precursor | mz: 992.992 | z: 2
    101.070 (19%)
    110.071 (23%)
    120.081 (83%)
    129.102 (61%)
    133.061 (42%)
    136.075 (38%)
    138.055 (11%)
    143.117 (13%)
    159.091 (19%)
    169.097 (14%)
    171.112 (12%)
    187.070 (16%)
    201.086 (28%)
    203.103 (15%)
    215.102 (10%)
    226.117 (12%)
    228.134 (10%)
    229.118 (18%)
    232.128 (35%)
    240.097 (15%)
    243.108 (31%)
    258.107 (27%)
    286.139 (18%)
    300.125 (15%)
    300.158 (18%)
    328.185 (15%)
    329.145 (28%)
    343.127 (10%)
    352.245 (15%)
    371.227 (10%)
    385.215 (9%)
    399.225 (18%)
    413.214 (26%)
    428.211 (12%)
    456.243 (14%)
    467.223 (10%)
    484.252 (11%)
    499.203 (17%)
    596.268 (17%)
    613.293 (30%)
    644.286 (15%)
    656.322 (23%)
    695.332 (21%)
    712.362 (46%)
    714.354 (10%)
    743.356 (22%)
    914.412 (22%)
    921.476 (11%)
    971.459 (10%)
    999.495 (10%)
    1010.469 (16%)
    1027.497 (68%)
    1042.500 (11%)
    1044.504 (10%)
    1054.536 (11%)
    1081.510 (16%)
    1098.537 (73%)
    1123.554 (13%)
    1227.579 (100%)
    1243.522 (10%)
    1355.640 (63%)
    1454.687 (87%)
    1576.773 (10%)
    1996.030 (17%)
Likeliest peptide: NQGLAEVSDIAEQVLDAVN 99%
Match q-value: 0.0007 | Stretches of unproven order: N1-Q2, S8-D9, V14-A17
Peak assignments:
    101.070 (19%) [immonium Q]
    110.071 (23%) [n/a]
    120.081 (83%) [n/a]
    129.102 (61%) [n/a]
    133.061 (42%) [y1]
    136.075 (38%) [n/a]
    138.055 (11%) [n/a]
    143.117 (13%) [int GL-CO]
    159.091 (19%) [n/a]
    169.097 (14%) [n/a]
    171.112 (12%) [int GL]
    187.070 (16%) [int DA]
    201.086 (28%) [int AE]
    203.103 (15%) [n/a]
    215.102 (10%) [y2-NH3]
    226.117 (12%) [n/a]
    228.134 (10%) [int QV]
    229.118 (18%) [int EV]
    232.128 (35%) [y2]
    240.097 (15%) [int EQ-H2O]
    243.108 (31%) [b2]
    258.107 (27%) [int EQ]
    286.139 (18%) [y3-NH3]
    300.125 (15%) [b3]
    300.158 (18%) [n/a]
    328.185 (15%) [int VLD]
    329.145 (28%) [int AEQ]
    343.127 (10%) [n/a]
    352.245 (15%) [n/a]
    371.227 (10%) [n/a]
    385.215 (9%) [a4]
    399.225 (18%) [int VLDA]
    413.214 (26%) [b4]
    428.211 (12%) [int AEQV]
    456.243 (14%) [int QVLD]
    467.223 (10%) [b5-NH3]
    484.252 (11%) [b5]
    499.203 (17%) [n/a]
    596.268 (17%) [b6-NH3]
    613.293 (30%) [b6]
    644.286 (15%) [n/a]
    656.322 (23%) [n/a]
    695.332 (21%) [b7-NH3]
    712.362 (46%) [b7]
    714.354 (10%) [n/a]
    743.356 (22%) [n/a]
    914.412 (22%) [b9]
    921.476 (11%) [n/a]
    971.459 (10%) [n/a]
    999.495 (10%) [n/a]
    1010.469 (16%) [b10-NH3]
    1027.497 (68%) [b10]
    1042.500 (11%) [n/a]
    1044.504 (10%) [n/a]
    1054.536 (11%) [y10-NH3]
    1081.510 (16%) [b11-NH3]
    1098.537 (73%) [b11]
    1123.554 (13%) [n/a]
    1227.579 (100%) [b12]
    1243.522 (10%) [n/a]
    1355.640 (63%) [b13]
    1454.687 (87%) [n/a]
    1576.773 (10%) [n/a]
    1996.030 (17%) [n/a]

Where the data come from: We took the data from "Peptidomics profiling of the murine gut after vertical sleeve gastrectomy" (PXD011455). Sample: Mus musculus. Experimental condition: extract: 80% acetonitrile supernatant, HLB solid phase extraction, reduced and alkylated peptides. These are peptides measured without any protease digest. Spectrometer: Q Exactive.